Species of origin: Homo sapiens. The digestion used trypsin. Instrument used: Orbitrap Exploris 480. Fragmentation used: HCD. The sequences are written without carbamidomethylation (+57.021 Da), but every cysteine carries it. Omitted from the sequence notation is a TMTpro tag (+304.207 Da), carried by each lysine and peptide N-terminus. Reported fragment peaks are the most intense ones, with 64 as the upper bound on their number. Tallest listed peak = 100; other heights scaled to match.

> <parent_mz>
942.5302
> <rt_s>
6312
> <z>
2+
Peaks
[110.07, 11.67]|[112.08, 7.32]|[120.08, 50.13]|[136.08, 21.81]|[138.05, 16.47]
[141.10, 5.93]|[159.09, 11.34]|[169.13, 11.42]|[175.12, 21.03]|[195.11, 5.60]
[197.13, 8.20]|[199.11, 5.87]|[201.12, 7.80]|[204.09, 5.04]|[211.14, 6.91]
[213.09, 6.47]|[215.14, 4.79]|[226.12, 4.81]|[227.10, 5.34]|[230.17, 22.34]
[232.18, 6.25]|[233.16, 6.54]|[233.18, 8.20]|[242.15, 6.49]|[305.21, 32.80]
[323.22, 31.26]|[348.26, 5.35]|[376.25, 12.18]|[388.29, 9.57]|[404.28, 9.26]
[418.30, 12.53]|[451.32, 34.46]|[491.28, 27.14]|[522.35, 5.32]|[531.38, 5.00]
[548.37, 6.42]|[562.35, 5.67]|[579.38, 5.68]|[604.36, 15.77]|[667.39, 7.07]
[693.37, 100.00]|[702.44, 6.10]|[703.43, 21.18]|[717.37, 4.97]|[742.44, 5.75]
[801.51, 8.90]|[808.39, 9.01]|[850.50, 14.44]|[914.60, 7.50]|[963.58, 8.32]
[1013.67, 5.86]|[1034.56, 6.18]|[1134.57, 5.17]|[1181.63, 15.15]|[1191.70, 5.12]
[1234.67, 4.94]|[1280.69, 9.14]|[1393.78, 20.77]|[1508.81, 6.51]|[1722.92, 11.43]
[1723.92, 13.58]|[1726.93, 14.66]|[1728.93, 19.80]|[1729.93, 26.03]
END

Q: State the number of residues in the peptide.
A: The peptide has 14 residues.

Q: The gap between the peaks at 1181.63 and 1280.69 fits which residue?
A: Delta = 99.06; match: valine (V) (residue mass 99.07).

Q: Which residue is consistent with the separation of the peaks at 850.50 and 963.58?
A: Observed 113.08, residue mass 113.08, matched to leucine or isoleucine (L/I).

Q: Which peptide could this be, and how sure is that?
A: ADIVFLLDGSINFR, probability 99%

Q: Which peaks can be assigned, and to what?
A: {"175.12": "y1", "693.37": "y6", "808.39": "y7", "1034.56": "y9", "1181.63": "y10", "1280.69": "y11", "1393.78": "y12", "1508.81": "y13", "376.25": "b1", "491.28": "b2", "604.36": "b3", "703.43": "b4", "850.50": "b5", "963.58": "b6", "1191.70": "b8", "348.26": "a1", "201.12": "internal SI", "120.08": "imm(F)", "305.21": "whole tag"}

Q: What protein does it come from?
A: Collagen alpha-3(VI) chain (COL6A3, P12111), residues 1638 to 1651.

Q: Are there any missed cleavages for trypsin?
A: It has none.

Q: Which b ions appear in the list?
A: b1, b2, b3, b4, b5, b6 and b8.